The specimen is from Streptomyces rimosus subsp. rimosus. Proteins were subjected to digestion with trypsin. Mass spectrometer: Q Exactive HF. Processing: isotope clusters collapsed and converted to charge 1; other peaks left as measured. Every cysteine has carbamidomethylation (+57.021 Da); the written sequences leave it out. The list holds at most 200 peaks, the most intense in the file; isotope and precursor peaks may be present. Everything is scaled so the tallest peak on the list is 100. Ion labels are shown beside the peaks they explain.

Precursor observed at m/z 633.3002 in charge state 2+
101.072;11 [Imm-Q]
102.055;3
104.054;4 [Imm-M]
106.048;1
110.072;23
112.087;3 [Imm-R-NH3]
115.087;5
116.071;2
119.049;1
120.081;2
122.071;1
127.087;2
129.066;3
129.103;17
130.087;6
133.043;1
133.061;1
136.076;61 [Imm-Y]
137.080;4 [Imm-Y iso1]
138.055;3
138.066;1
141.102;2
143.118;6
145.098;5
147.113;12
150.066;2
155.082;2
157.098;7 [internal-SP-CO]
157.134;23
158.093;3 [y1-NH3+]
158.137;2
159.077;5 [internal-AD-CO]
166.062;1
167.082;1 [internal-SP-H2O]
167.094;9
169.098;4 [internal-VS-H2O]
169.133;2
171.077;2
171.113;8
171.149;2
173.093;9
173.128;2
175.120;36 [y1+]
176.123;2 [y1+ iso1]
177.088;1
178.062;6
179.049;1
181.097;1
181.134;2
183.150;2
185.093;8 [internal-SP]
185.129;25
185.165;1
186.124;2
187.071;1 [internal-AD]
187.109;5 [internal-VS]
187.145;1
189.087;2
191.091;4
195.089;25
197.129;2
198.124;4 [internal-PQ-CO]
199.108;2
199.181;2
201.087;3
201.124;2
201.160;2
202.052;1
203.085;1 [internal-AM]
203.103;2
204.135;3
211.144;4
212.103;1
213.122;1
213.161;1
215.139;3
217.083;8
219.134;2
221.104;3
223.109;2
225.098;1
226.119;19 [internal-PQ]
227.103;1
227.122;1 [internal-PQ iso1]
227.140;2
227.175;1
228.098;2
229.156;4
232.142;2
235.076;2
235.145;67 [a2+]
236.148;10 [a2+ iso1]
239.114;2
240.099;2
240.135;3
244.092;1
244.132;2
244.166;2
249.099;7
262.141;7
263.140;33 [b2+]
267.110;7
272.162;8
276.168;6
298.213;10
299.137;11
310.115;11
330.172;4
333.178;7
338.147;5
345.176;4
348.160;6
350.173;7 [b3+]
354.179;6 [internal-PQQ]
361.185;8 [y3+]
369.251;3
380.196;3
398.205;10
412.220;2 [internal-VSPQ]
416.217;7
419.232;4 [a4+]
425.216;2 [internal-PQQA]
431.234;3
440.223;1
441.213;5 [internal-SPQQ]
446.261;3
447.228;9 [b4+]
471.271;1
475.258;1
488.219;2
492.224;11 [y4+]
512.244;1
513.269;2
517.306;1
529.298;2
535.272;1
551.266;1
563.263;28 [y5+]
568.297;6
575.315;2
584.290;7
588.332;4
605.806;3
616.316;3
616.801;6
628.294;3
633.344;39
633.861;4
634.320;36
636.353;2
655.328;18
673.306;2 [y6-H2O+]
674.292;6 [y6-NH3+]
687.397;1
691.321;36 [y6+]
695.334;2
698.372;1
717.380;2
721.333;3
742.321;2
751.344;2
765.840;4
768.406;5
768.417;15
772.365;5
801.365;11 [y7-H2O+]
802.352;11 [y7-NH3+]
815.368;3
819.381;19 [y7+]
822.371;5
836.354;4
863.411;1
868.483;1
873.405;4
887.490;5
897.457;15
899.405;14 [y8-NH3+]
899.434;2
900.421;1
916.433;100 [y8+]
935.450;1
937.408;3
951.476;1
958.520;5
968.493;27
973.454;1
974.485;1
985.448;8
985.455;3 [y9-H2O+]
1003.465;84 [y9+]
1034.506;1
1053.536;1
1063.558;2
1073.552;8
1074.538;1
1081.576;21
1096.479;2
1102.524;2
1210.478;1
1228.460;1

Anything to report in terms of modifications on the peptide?
No, none.

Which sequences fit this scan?
1) YVSPQQAMADR, probability 99%